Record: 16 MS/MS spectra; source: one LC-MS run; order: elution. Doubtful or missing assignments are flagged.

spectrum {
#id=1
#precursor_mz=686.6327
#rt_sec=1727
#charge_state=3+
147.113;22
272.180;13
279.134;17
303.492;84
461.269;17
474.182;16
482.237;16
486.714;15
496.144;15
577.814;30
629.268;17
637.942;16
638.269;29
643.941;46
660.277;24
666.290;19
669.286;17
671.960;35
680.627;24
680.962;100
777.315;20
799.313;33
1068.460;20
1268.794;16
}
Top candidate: GTRGEHTEAEGGVYDISNK with a calcium ion in place of two protons (+37.947 Da); the site is not settled 40%
Identified fragments:
| m/z | ion |
|---|---|
| 147.113 | y1 |
| 461.269 | y4 |
| 486.714 | y9-H2O 2+ |
| 660.277 | y12 2+ |
| 680.627 | precursor-H2O 3+ |
| 680.962 | precursor-NH3 3+ |
| 777.315 | y6 |
| 799.313 | b15 2+ |
| 1068.460 | b10 |

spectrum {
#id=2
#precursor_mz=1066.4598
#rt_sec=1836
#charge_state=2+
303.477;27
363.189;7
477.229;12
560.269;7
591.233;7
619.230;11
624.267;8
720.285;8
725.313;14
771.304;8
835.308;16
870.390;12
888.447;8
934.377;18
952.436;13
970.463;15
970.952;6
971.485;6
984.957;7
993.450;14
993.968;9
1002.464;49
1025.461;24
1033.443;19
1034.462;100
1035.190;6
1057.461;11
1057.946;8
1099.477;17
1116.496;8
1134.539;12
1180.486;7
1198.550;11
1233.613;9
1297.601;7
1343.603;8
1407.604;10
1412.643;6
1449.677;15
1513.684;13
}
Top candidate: YM[Oxidation]NGHTDVVM[Dioxidation]GGITMNSEK 25% / YM[Oxidation]NGHTDVVMGGITM[Dioxidation]NSEK 15%
These differ only in where the modification sits.
Identified fragments (first sequence):
| m/z | ion |
|---|---|
| 363.189 | y3 |
| 477.229 | y4 |
| 591.233 | a5 |
| 619.230 | b5 |
| 720.285 | b6 |
| 771.304 | b7-CH4SO |
| 835.308 | b7 |
| 934.377 | b8 |
| 1033.443 | b9 |
| 1034.462 | precursor-CH4SO 2+ |
| 1057.461 | precursor-H2O 2+ |
| 1057.946 | precursor-NH3 2+ |
| 1099.477 | y10 |
| 1198.550 | y11 |
| 1297.601 | y12 |
| 1412.643 | y13 |
| 1513.684 | y14 |

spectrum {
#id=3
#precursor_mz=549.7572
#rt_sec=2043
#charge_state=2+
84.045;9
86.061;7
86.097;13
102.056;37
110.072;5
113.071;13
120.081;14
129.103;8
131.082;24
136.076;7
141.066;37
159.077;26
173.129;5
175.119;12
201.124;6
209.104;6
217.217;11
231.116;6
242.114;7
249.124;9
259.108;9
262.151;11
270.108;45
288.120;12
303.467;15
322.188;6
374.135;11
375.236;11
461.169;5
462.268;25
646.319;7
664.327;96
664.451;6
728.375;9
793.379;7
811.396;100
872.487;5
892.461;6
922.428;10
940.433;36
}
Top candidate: GTEFDSSLSR 99%
PTMs: none
Share of listed intensity explained: 78%
Identified fragments:
| m/z | ion |
|---|---|
| 84.045 | E-H2O immonium |
| 86.097 | L/I immonium |
| 102.056 | E immonium |
| 120.081 | F immonium |
| 131.082 | a2 |
| 141.066 | b2-H2O |
| 159.077 | b2 |
| 173.129 | int. SL-CO |
| 175.119 | y1 |
| 201.124 | int. SL |
| 262.151 | y2 |
| 270.108 | b3-H2O |
| 288.120 | b3 |
| 375.236 | y3 |
| 462.268 | y4 |
| 646.319 | y6-H2O |
| 664.327 | y6 |
| 793.379 | y7-H2O |
| 811.396 | y7 |
| 922.428 | y8-H2O |
| 940.433 | y8 |

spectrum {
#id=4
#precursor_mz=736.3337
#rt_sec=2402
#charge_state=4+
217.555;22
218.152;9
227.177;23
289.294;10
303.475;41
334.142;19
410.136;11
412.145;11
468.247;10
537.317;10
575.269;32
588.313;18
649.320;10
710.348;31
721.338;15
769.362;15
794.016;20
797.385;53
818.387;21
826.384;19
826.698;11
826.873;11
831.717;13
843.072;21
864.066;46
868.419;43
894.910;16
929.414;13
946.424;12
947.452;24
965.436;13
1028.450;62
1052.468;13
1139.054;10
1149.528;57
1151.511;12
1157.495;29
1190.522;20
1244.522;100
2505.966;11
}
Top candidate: TSYPIDETM[Oxidation]VHNGPPHPSNYGYSYAK selected as M+1 90%
PTMs: oxidation on M9
Share of listed intensity explained: 32%
Identified fragments:
| m/z | ion |
|---|---|
| 218.152 | y2 |
| 334.142 | b3-H2O |
| 468.247 | y4 |
| 575.269 | y10 2+ |
| 769.362 | y14 2+ |
| 794.016 | y21 3+ |
| 826.384 | y15 2+ |
| 831.717 | y22 3+ |
| 864.066 | y23 3+ |
| 894.910 | y16 2+ |
| 965.436 | y8 |
| 1052.468 | y9 |
| 1149.528 | y10 |
| 1190.522 | y21 2+ |

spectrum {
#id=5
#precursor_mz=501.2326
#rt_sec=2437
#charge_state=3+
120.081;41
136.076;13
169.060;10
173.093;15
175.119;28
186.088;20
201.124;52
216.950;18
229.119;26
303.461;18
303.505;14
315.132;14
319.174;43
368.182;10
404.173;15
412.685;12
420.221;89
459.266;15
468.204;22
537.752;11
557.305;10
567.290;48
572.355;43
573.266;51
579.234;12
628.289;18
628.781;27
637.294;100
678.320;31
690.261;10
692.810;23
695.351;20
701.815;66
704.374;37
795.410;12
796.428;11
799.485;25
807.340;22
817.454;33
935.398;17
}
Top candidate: VEQALEDQFTSGR with a sodium ion in place of a proton (+21.982 Da) (unlocalised) 90%
Identified fragments:
| m/z | ion |
|---|---|
| 120.081 | F immonium |
| 175.119 | y1 |
| 201.124 | a2 |
| 229.119 | b2 |
| 319.174 | y3 |
| 420.221 | y4 |
| 537.752 | y9 2+ |
| 567.290 | y5 |
| 573.266 | y10 2+ |
| 628.289 | y11-H2O 2+ |
| 628.781 | y11-NH3 2+ |
| 637.294 | y11 2+ |
| 678.320 | y6-NH3 |
| 692.810 | y12-H2O 2+ |
| 695.351 | y6 |
| 701.815 | y12 2+ |

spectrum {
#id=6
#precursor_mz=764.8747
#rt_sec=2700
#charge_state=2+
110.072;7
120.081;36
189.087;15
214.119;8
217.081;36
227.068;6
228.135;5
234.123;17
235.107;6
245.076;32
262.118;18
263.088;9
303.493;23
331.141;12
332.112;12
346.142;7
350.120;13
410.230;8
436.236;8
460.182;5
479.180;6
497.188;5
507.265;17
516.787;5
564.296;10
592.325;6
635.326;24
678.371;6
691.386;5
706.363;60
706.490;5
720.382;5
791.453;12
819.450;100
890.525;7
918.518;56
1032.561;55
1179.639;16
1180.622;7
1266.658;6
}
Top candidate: VQAHAGAALVNFSED 99%
PTMs: none
Share of listed intensity explained: 88%
Identified fragments:
| m/z | ion |
|---|---|
| 110.072 | H immonium |
| 120.081 | F immonium |
| 189.087 | int. SE-CO |
| 214.119 | int. VN |
| 217.081 | int. SE |
| 228.135 | b2 |
| 234.123 | int. NF-CO |
| 235.107 | int. FS |
| 245.076 | y2-H2O |
| 262.118 | int. NF |
| 263.088 | y2 |
| 332.112 | y3-H2O |
| 350.120 | y3 |
| 410.230 | b9 2+ |
| 436.236 | b4 |
| 479.180 | y4-H2O |
| 497.188 | y4 |
| 507.265 | b5 |
| 516.787 | b11 2+ |
| 564.296 | b6 |
| 635.326 | b7 |
| 678.371 | a8 |
| 706.363 | b8 |
| 791.453 | a9 |
| 819.450 | b9 |
| 890.525 | a10 |
| 918.518 | b10 |
| 1032.561 | b11 |
| 1179.639 | b12 |
| 1266.658 | b13 |

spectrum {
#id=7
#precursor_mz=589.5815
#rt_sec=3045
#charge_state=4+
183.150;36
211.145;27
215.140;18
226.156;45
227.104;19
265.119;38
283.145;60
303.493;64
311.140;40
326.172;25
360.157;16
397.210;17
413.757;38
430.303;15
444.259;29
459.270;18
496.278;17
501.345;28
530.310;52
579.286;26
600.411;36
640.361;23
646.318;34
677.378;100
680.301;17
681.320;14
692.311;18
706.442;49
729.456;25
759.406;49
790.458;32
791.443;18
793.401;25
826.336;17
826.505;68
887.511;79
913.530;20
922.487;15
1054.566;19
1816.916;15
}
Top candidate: PKPDIQKPDFIYSPEVAVIAK 90%
PTMs: none
Share of listed intensity explained: 39%
Identified fragments:
| m/z | ion |
|---|---|
| 226.156 | b2 |
| 326.172 | int. PDI |
| 360.157 | int. PDF |
| 397.210 | int. PEVA |
| 413.757 | y8 2+ |
| 430.303 | y4 |
| 444.259 | b8-NH3 2+ |
| 496.278 | int. PEVAV |
| 501.345 | y5 |
| 600.411 | y6 |
| 640.361 | b11 2+ |
| 729.456 | y7 |
| 790.458 | b7-NH3 |
| 826.505 | y8 |
| 887.511 | b8-NH3 |
| 913.530 | y9 |

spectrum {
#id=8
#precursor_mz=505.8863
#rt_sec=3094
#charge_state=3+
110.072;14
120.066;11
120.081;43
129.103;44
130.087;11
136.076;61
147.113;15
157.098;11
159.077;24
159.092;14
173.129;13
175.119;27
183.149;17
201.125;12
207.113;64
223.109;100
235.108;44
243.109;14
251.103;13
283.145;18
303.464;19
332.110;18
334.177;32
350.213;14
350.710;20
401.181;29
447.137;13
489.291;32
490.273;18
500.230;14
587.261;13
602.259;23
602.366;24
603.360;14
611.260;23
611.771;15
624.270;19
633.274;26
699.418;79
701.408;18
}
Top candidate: unidentified

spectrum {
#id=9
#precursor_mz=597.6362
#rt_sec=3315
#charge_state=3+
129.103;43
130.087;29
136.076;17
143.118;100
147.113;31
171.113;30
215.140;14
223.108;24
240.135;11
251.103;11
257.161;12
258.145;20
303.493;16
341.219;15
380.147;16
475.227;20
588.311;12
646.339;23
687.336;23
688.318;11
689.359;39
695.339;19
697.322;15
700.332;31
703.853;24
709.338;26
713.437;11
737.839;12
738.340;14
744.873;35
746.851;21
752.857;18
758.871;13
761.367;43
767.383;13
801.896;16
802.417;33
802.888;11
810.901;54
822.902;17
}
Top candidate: GLVDDLNLPNAGVTVQK and a calcium ion in place of two protons (+37.947 Da), position not fixed by the fragments 40%
Identified fragments:
| m/z | ion |
|---|---|
| 129.103 | y1-H2O |
| 130.087 | y1-NH3 |
| 143.118 | a2 |
| 147.113 | y1 |
| 171.113 | b2 |
| 257.161 | y2-H2O |
| 258.145 | y2-NH3 |
| 341.219 | int. LNL |
| 695.339 | y13-NH3 2+ |
| 703.853 | y13 2+ |
| 752.857 | y14-NH3 2+ |
| 761.367 | y14 2+ |
| 801.896 | y15-H2O 2+ |
| 810.901 | y15 2+ |

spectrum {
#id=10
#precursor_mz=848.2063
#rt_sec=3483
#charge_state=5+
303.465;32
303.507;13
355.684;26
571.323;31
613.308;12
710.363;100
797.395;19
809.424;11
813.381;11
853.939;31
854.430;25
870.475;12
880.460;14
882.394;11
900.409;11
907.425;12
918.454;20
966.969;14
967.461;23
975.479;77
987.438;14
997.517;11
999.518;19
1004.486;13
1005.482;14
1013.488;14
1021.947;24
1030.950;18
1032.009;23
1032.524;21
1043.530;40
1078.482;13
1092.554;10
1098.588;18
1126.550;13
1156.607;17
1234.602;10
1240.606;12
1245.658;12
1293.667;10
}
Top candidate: YNTM[Oxidation]NSYATVEERPSVDSLLNELDNAHIYAVPNGSAHK selected as M+1 85%
PTMs: oxidation on M4
Share of listed intensity explained: 59%
Identified fragments:
| m/z | ion |
|---|---|
| 355.684 | y7 2+ |
| 613.308 | y6 |
| 710.363 | y7 |
| 797.395 | y15 2+ |
| 809.424 | y8 |
| 853.939 | y16 2+ |
| 880.460 | y9 |
| 918.454 | y17 2+ |
| 966.969 | y18-NH3 2+ |
| 975.479 | y18 2+ |
| 987.438 | b17 2+ |
| 1021.947 | b18-H2O 2+ |
| 1030.950 | b18 2+ |
| 1032.009 | y19 2+ |
| 1043.530 | y10 |
| 1078.482 | b19-H2O 2+ |
| 1092.554 | y30 3+ |
| 1156.607 | y11 |
| 1293.667 | y12 |

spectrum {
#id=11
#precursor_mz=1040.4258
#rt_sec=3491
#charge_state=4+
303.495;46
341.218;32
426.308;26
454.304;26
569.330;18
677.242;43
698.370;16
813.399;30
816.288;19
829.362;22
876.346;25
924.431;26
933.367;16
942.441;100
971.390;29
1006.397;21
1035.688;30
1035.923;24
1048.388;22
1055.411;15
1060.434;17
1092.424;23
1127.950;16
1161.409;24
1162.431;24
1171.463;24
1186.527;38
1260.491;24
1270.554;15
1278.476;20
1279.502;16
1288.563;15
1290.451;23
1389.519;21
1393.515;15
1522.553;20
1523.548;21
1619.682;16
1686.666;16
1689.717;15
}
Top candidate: LGLGIDEDEPMTTDDAQSAGDAPSLVEDTEDASHM[Oxidation]EEVD plus a potassium ion in place of a proton (+37.956 Da), site not determined 40%
Identified fragments:
| m/z | ion |
|---|---|
| 341.218 | b4 |
| 426.308 | a5 |
| 454.304 | b5 |
| 569.330 | b6 |
| 698.370 | b7 |
| 813.399 | b8 |
| 924.431 | b9-H2O |
| 933.367 | y8 |
| 942.441 | b9 |
| 1035.923 | precursor-H2O 4+ |
| 1048.388 | y9 |
| 1278.476 | y11 |
| 1393.515 | y12 |

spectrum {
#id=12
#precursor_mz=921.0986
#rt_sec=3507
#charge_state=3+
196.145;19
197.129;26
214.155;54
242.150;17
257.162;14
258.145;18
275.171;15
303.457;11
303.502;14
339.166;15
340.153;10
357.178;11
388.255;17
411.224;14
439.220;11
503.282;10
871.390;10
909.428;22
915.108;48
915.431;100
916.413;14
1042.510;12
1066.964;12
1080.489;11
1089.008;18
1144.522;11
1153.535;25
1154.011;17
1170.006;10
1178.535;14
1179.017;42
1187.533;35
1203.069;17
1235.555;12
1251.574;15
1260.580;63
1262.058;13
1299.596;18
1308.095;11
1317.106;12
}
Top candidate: QIDVETVADRNAEYDQFLEDIQK with a sodium ion in place of a proton (+21.982 Da) (unlocalised) 40%
Identified fragments:
| m/z | ion |
|---|---|
| 214.155 | a2 |
| 242.150 | b2 |
| 257.162 | y2-H2O |
| 258.145 | y2-NH3 |
| 275.171 | y2 |
| 339.166 | b3-H2O |
| 340.153 | b3-NH3 |
| 357.178 | b3 |
| 388.255 | y3 |
| 439.220 | b4-NH3 |
| 503.282 | y4 |
| 871.390 | b15 2+ |
| 915.108 | precursor-H2O 3+ |
| 915.431 | precursor-NH3 3+ |
| 1080.489 | y18-NH3 2+ |
| 1089.008 | y18 2+ |
| 1144.522 | y19-H2O 2+ |
| 1153.535 | y19 2+ |
| 1179.017 | b20-NH3 2+ |
| 1187.533 | b20 2+ |
| 1203.069 | y20 2+ |
| 1235.555 | b21-NH3 2+ |
| 1251.574 | y21-H2O 2+ |
| 1260.580 | y21 2+ |
| 1299.596 | b22-NH3 2+ |
| 1308.095 | b22 2+ |
| 1317.106 | y22 2+ |

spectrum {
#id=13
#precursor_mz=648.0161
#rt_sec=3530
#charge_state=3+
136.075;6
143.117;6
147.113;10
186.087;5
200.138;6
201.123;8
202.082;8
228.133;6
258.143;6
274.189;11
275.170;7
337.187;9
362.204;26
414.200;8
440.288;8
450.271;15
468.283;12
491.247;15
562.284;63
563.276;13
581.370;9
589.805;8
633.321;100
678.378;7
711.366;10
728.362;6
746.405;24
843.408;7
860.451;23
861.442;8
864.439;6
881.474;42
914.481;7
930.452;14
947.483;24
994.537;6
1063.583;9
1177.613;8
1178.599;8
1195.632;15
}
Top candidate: IGPSILNADLSNLAAESQK selected as M+1 99%
PTMs: none
Share of listed intensity explained: 87%
Identified fragments:
| m/z | ion |
|---|---|
| 143.117 | a2 |
| 147.113 | y1 |
| 186.087 | int. NA |
| 200.138 | int. LN-CO |
| 201.123 | int. SI |
| 202.082 | int. SN |
| 228.133 | int. LN |
| 258.143 | y2-NH3 |
| 275.170 | y2 |
| 337.187 | b4-H2O |
| 362.204 | y3 |
| 414.200 | int. LNAD |
| 440.288 | a5 |
| 450.271 | b5-H2O |
| 468.283 | b5 |
| 491.247 | y4 |
| 562.284 | y5 |
| 581.370 | b6 |
| 633.321 | y6 |
| 678.378 | b7-NH3 |
| 746.405 | y7 |
| 860.451 | y8 |
| 881.474 | b9 |
| 914.481 | y18 2+ |
| 930.452 | y9-NH3 |
| 947.483 | y9 |
| 1063.583 | b11-H2O |
| 1177.613 | b12-H2O |
| 1178.599 | b12-NH3 |
| 1195.632 | b12 |

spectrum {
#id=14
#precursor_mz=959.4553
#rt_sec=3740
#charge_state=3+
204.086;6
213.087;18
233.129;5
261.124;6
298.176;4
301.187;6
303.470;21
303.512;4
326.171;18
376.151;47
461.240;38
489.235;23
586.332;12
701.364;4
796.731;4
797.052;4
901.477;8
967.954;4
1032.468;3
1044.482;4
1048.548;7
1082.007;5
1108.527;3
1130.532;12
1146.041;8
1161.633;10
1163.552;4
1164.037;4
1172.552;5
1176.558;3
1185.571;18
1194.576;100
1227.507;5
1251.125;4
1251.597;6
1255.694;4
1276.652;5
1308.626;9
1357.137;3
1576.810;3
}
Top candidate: YPDIPGAVEYGITSDDLFSLDREPGK and a sodium ion in place of a proton (+21.982 Da), position not fixed by the fragments 90%
Identified fragments:
| m/z | ion |
|---|---|
| 213.087 | int. PD |
| 233.129 | a2 |
| 261.124 | b2 |
| 301.187 | y3 |
| 326.171 | int. PDI |
| 376.151 | b3 |
| 461.240 | a4 |
| 489.235 | b4 |
| 586.332 | y5 |
| 701.364 | y6 |
| 901.477 | y8 |
| 967.954 | y17 2+ |
| 1032.468 | y18 2+ |
| 1048.548 | y9 |
| 1082.007 | y19 2+ |
| 1108.527 | y20-H2O 2+ |
| 1146.041 | y21 2+ |
| 1161.633 | y10 |
| 1185.571 | y22-H2O 2+ |
| 1194.576 | y22 2+ |
| 1251.125 | y23 2+ |
| 1276.652 | y11 |
| 1308.626 | y24 2+ |
| 1357.137 | y25 2+ |

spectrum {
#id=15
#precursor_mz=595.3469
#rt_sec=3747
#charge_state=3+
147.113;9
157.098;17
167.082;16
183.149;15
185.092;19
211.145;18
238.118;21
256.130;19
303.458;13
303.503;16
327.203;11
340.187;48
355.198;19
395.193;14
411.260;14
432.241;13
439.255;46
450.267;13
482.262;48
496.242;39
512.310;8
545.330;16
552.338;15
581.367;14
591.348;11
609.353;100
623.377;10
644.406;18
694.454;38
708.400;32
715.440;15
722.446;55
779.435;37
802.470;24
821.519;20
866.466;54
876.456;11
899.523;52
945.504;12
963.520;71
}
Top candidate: PLEVLGLVPSAVITM[Oxidation]TK 99%
PTMs: oxidation on M15
Share of listed intensity explained: 79%
Identified fragments:
| m/z | ion |
|---|---|
| 147.113 | y1 |
| 157.098 | int. PS-CO |
| 167.082 | int. PS-H2O |
| 183.149 | a2 |
| 185.092 | int. PS |
| 211.145 | b2 |
| 238.118 | int. PSA-H2O |
| 256.130 | int. PSA |
| 340.187 | b3 |
| 355.198 | int. VPSA |
| 395.193 | y3 |
| 411.260 | a4 |
| 439.255 | b4 |
| 450.267 | y9-CH4SO 2+ |
| 482.262 | y9 2+ |
| 496.242 | y4 |
| 545.330 | y5-CH4SO |
| 552.338 | b5 |
| 591.348 | b6-H2O |
| 694.454 | a7 |
| 708.400 | y6 |
| 715.440 | y7-CH4SO |
| 722.446 | b7 |
| 779.435 | y7 |
| 802.470 | y8-CH4SO |
| 821.519 | b8 |
| 866.466 | y8 |
| 899.523 | y9-CH4SO |
| 945.504 | y9-H2O |
| 963.520 | y9 |

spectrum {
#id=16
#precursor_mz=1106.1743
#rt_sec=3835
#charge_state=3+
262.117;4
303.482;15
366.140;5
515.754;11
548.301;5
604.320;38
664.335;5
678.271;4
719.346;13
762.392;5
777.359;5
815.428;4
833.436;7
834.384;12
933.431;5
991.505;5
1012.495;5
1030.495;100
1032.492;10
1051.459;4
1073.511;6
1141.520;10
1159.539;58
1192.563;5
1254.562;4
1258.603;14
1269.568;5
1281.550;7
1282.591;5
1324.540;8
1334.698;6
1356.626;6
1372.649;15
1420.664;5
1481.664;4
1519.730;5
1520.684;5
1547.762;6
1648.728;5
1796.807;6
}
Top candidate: LGLDSLYAGC[+58.0055]TEVTGEEFNVEPVDDGPGAFR selected as M+1 90%
Identified fragments:
| m/z | ion |
|---|---|
| 262.117 | int. FN |
| 515.754 | y10 2+ |
| 604.320 | y6 |
| 719.346 | y7 |
| 762.392 | b7 |
| 815.428 | b8-H2O |
| 833.436 | b8 |
| 834.384 | y8 |
| 933.431 | y9 |
| 1012.495 | y10-H2O |
| 1030.495 | y10 |
| 1051.459 | b10 |
| 1073.511 | y20-H2O 2+ |
| 1141.520 | y11-H2O |
| 1159.539 | y11 |
| 1258.603 | y12 |
| 1281.550 | b12 |
| 1372.649 | y13 |
| 1481.664 | b14 |
| 1519.730 | y14 |
| 1520.684 | b15-H2O |
| 1648.728 | y15 |
| 1796.807 | b17 |

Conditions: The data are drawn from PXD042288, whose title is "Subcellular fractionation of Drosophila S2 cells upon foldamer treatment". The specimen is from Drosophila melanogaster. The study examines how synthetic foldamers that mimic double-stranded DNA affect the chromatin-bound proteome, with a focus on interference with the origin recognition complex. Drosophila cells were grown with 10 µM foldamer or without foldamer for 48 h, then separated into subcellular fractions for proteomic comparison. Sample details: material: cultured cells; medium: Schneider's Drosophila medium; time: 48 h. The digest was prepared with trypsin. The fragmentation method was HCD, and the measurements were made on Q Exactive HF.